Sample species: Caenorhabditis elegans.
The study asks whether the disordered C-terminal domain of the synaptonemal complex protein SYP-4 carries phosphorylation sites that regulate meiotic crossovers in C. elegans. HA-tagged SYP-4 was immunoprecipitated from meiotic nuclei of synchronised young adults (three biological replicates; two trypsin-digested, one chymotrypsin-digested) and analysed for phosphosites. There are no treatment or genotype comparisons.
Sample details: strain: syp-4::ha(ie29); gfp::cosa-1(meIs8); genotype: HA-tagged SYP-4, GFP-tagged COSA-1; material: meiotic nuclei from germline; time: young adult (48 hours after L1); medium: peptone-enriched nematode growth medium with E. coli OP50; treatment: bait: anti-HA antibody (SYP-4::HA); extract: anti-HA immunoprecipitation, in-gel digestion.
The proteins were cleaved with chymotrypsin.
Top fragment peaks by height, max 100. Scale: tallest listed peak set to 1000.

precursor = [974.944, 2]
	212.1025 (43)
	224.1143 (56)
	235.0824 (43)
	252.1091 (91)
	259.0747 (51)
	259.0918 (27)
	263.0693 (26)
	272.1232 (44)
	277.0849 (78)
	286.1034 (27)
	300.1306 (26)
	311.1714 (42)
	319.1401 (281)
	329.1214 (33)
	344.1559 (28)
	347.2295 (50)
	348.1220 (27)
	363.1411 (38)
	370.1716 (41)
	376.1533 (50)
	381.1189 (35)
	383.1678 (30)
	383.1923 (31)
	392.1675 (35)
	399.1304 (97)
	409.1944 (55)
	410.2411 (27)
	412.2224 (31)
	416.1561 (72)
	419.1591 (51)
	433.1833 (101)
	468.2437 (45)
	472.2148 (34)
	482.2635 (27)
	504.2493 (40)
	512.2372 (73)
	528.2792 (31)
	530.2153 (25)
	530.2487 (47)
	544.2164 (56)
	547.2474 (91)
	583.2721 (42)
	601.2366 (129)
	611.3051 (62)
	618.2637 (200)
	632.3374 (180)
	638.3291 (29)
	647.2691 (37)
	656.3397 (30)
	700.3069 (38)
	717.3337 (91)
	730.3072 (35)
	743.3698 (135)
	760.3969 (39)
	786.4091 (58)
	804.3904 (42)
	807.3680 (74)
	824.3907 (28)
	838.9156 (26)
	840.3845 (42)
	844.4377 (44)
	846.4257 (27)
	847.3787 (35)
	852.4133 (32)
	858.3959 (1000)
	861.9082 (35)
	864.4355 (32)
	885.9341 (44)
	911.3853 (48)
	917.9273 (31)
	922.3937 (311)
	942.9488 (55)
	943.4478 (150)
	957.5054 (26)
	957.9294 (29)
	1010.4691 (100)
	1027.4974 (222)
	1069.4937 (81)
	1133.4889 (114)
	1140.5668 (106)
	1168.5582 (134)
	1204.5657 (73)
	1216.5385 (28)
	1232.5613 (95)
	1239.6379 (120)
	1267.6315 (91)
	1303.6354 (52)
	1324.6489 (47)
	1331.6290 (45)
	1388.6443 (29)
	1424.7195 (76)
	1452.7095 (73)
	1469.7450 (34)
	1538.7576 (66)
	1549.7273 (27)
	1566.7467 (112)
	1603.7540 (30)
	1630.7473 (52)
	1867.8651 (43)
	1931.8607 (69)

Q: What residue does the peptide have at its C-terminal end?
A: Y, tyrosine.

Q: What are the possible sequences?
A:
* DSTSRIM(+15.99)DPNVVGQNHY	99%

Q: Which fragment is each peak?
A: y2 (319.14), y3 (433.18), y5 (618.26), y6 (717.33), y9 (1027.50), b5 (547.25), b7 (807.37), b8 (922.39), b10 (1133.49), b11 (1232.56), b12 (1331.63), b13 (1388.64), b15 (1630.75), y3-NH3 (416.16), y4-NH3 (544.22), y5-NH3 (601.24), y6-NH3 (700.31), y9-NH3 (1010.47), b3-H2O (286.10), b5-NH3 (530.22), b7-CH4SO (743.37), b8-CH4SO (858.40), b10-CH4SO (1069.49), b11-CH4SO (1168.56), b12-CH4SO (1267.63), b13-CH4SO (1324.65), b14-CH4SO (1452.71), b15-CH4SO (1566.75), a11 (1204.57), a12 (1303.64), precursor-CH4SO(2+) (942.95), internal GQN (300.13), internal PNV (311.17), internal IM(+15.99)D (376.15), internal PNVV (410.24)

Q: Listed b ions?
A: b5, b7, b8, b10, b11, b12, b13 and b15.